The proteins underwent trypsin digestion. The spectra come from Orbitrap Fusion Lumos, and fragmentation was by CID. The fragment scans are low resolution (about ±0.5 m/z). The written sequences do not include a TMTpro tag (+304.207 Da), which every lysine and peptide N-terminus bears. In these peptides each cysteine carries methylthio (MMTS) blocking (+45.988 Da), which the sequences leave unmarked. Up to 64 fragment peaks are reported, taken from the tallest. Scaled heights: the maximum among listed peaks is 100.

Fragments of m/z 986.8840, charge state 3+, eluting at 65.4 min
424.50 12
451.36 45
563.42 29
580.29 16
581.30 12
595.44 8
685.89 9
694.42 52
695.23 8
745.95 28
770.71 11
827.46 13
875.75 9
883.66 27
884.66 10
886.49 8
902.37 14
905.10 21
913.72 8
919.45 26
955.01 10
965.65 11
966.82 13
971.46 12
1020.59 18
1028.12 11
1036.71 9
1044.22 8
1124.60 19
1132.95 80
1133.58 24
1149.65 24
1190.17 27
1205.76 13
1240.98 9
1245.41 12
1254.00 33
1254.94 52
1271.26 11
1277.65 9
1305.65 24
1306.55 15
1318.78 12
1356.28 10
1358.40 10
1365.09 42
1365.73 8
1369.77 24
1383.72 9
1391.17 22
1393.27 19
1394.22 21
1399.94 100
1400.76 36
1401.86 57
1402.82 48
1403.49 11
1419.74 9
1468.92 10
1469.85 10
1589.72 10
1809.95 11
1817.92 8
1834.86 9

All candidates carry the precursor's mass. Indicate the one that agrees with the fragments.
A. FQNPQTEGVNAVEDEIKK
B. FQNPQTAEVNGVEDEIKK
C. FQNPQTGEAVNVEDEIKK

A

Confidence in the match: very strong
Ion assignments: 451.36 is y1, 563.42 is y4 2+ or b2-NH3, 580.29 is b2, 694.42 is b3, 695.23 is b3 M+1, 745.95 is b11 2+, 770.71 is y8 2+, 827.46 is y9 2+, 883.66 is y2, 884.66 is y2 M+1, 919.45 is b5, 1020.59 is b6 or y13 2+, 1132.95 is y15 2+, 1149.65 is b7, 1190.17 is y16 2+, 1254.00 is y17 2+, 1254.94 is b17 2+, 1305.65 is b9, 1306.55 is b9 M+1, 1369.77 is y6, 1419.74 is b10, 1468.92 is y7, 1469.85 is y7 M+1, 1589.72 is b12, 1809.95 is y11